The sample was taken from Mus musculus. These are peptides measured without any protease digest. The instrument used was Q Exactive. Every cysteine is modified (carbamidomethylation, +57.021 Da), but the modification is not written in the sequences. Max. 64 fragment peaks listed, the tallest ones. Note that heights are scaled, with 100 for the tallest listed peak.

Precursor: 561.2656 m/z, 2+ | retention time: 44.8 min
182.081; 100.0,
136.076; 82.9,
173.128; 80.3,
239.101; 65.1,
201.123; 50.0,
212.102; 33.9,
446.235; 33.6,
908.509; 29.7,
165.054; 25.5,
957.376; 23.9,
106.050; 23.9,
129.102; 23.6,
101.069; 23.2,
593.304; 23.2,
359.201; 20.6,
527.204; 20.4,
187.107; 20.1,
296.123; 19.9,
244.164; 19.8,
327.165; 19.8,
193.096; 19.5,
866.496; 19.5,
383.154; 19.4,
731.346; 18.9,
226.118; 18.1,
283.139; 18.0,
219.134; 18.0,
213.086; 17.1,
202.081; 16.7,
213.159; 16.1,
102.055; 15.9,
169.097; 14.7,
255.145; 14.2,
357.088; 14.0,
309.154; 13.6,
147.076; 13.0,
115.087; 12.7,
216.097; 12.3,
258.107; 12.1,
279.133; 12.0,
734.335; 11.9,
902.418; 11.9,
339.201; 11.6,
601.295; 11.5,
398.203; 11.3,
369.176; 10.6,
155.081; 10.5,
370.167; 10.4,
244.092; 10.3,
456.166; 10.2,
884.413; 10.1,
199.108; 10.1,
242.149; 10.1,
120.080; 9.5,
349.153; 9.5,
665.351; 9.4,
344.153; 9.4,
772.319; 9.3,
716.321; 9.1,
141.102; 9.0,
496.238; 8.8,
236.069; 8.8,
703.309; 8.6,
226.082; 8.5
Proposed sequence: GGPASQQLSGGY
Certainty: secure
Elemental formula: C47H72N14O18; Monoisotopic mass: 1120.5149 Da; Precursor mass error: +1.6 ppm; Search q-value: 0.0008; Observed mass: 1120.517 Da; Stretches of unproven order: G1-P3
Marked peaks:
182.081; 100.0 = y1,
136.076; 82.9 = imm. Y,
173.128; 80.3 = none,
239.101; 65.1 = y2,
201.123; 50.0 = none,
212.102; 33.9 = b3,
446.235; 33.6 = none,
908.509; 29.7 = none,
165.054; 25.5 = none,
957.376; 23.9 = none,
106.050; 23.9 = none,
129.102; 23.6 = none,
101.069; 23.2 = imm. Q,
593.304; 23.2 = none,
359.201; 20.6 = none,
527.204; 20.4 = none,
187.107; 20.1 = none,
296.123; 19.9 = y3,
244.164; 19.8 = none,
327.165; 19.8 = none,
193.096; 19.5 = none,
866.496; 19.5 = none,
383.154; 19.4 = y4,
731.346; 18.9 = none,
226.118; 18.1 = int(GPA),
283.139; 18.0 = b4,
219.134; 18.0 = none,
213.086; 17.1 = none,
202.081; 16.7 = int(SGG),
213.159; 16.1 = none,
102.055; 15.9 = none,
169.097; 14.7 = none,
255.145; 14.2 = a4,
357.088; 14.0 = none,
309.154; 13.6 = none,
147.076; 13.0 = none,
115.087; 12.7 = none,
216.097; 12.3 = none,
258.107; 12.1 = none,
279.133; 12.0 = none,
734.335; 11.9 = none,
902.418; 11.9 = none,
339.201; 11.6 = none,
601.295; 11.5 = none,
398.203; 11.3 = none,
369.176; 10.6 = none,
155.081; 10.5 = none,
370.167; 10.4 = b5,
244.092; 10.3 = none,
456.166; 10.2 = none,
884.413; 10.1 = none,
199.108; 10.1 = none,
242.149; 10.1 = none,
120.080; 9.5 = none,
349.153; 9.5 = none,
665.351; 9.4 = none,
344.153; 9.4 = int(SQQ),
772.319; 9.3 = none,
716.321; 9.1 = none,
141.102; 9.0 = none,
496.238; 8.8 = y5,
236.069; 8.8 = none,
703.309; 8.6 = none,
226.082; 8.5 = none